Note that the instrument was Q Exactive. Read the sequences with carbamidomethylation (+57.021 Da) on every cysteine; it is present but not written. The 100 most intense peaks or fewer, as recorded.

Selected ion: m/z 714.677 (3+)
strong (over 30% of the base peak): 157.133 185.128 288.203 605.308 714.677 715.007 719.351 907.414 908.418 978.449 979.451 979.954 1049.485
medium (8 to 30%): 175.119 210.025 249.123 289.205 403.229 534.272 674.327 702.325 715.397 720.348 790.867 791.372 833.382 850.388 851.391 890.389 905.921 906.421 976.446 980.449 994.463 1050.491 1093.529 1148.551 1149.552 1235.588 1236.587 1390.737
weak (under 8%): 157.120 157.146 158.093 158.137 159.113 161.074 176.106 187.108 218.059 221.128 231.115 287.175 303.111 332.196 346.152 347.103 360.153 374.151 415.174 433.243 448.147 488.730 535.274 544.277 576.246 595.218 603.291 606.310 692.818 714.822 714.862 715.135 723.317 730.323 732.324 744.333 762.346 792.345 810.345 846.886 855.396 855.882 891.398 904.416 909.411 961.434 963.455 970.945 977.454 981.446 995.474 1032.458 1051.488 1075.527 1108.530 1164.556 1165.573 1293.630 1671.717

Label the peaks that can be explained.
- y(1) +R, 175.119
- y(2) +L, 288.203
- y(3) +D, 403.229
- y(4) +M, 534.272
- y(5) +A, 605.308
- y(6) +N, 719.351
- y(7) +M, 850.388
- y(9) +AG, 978.449
- y(10) +A, 1049.485
- y(11) +V, 1148.551
- y(15)²⁺, 790.867
- y(16)²⁺ +E, 855.396
- y(17)²⁺ +T, 905.921
- b(2) +AI, 185.128
- b(3) +F, 332.196
- b(4) +T, 433.243
- b(9), 994.463
- b(10) +V, 1093.529
- b(11) +A, 1164.556
- y(1)-NH3, 158.093
- y(6)-NH3, 702.325
- y(9)-NH3, 961.434
- y(10)-NH3, 1032.458
- y(16)-NH3²⁺, 846.886
- y(18)-NH3²⁺, 970.945
- b(5)-H2O, 544.277
- b(9)-H2O, 976.446
- b(9)-H2O²⁺, 488.730
- b(10)-H2O, 1075.527
- a(2), 157.133
- p³⁺, 714.677
- SV-CO internal, 159.113
- SV internal, 187.108
- GC internal, 218.059
- FT-CO internal, 221.128
- FT-H2O internal, 231.115
- FT internal, 249.123
- GMN internal, 303.111
- GCK internal, 346.152
- EGC internal, 347.103
- MDL internal, 360.153
- AGMN internal, 374.151
- TEGC internal, 448.147
- a(2) 13C, 158.137
- y(2) 13C, 289.205
- y(4) 13C, 535.274
- y(5) 13C, 606.310
- p³⁺ 13C, 715.007
- y(6) 13C, 720.348
- y(15)²⁺ 13C, 791.372
- y(7) 13C, 851.391
- y(17)²⁺ 13C, 906.421
- b(9)-H2O 13C, 977.454
- y(9) 13C, 979.451
- y(9) 13C2, 980.449
- y(9) 13C3, 981.446
- b(9) 13C, 995.474
- y(10) 13C, 1050.491
- y(10) 13C2, 1051.488
- y(11) 13C, 1149.552
- b(11) 13C, 1165.573

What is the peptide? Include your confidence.
- AIFTEGCKSVAAGMNAMDLR, confident

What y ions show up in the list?
y1, y2, y3, y4, y5, y6, y7, y9, y10, y11, y15, y16 and y17.